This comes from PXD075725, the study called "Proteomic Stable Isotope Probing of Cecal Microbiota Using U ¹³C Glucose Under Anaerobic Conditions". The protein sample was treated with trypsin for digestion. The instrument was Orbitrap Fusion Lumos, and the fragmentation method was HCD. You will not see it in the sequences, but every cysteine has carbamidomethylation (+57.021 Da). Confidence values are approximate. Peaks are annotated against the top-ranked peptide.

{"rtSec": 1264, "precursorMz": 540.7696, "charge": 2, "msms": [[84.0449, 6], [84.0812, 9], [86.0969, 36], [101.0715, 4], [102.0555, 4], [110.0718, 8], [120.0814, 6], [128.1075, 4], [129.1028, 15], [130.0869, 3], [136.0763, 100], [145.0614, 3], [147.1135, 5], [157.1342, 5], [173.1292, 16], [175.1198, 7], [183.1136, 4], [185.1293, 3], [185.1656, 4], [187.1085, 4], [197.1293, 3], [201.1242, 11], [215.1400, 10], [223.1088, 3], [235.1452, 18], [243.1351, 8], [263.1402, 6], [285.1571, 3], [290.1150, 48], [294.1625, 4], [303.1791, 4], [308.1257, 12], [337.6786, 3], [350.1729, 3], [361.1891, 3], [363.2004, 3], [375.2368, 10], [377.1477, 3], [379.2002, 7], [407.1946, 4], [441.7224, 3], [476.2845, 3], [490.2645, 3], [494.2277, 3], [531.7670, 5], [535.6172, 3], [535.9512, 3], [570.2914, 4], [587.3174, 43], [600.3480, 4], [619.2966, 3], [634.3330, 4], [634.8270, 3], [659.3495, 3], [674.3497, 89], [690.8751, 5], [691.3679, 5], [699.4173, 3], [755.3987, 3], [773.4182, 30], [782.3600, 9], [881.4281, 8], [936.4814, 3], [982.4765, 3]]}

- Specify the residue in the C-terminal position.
  R, arginine.

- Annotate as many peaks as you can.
  86.10: immonium L/I | 136.08: immonium Y | 145.06: b2 | 173.13: int(SL-CO) | 175.12: y1 | 183.11: int(SL-H2O) | 187.11: int(VS) | 201.12: int(SL) | 235.15: int(YV-CO) | 263.14: int(YV) | 285.16: y5-H2O^2+ | 290.12: b3-H2O | 294.16: y5^2+ | 308.13: b3 | 337.68: y6^2+ | 350.17: int(SYV) | 375.24: y3 | 379.20: a4 | 407.19: b4 | 490.26: y4 | 494.23: b5 | 531.77: p-H2O^2+ | 570.29: y5-NH3 | 587.32: y5 | 674.35: y6 | 773.42: y7 | 936.48: y8

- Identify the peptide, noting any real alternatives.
  GSYVSPDSLR
Match probability: 0.99

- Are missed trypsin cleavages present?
  No missed sites.

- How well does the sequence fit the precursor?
  m/z (calc) = 540.7696; error = -0.1 ppm.